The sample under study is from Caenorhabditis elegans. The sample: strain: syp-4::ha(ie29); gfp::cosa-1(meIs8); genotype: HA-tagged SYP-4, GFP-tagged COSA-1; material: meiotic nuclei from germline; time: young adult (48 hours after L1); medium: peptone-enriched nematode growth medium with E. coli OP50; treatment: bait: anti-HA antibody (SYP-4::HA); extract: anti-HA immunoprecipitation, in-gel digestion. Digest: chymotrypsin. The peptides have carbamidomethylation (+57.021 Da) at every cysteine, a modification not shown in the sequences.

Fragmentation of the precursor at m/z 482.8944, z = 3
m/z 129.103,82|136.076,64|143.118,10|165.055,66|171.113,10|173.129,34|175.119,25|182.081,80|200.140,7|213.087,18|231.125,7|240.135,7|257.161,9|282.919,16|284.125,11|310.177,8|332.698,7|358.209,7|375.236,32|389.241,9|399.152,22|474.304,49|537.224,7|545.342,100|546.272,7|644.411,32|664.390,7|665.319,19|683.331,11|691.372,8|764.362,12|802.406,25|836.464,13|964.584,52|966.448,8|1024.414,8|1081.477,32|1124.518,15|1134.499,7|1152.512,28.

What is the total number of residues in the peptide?
Residues: 12.

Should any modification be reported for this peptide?
Negative.

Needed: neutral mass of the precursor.
That works out to 1445.661 Da: (m/z − 1.00728) × 3.

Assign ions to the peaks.
182.081 (y1), 546.272 (b4), 683.331 (b5), 966.448 (b8), 1081.477 (b9), 1152.512 (b10), 665.319 (b5-H2O), 1134.499 (b10-H2O), 1124.518 (a10), 284.125 (int PDA), 399.152 (int PDAD), 136.076 (Imm-Y)

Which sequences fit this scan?
KCEKHPDADALY
Reliability: 99%

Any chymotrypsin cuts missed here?
No cut occurred after L11, so the count is 1.

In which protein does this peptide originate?
Methionine--tRNA ligase, cytoplasmic (mars-1, Q20970), residues 769 to 780.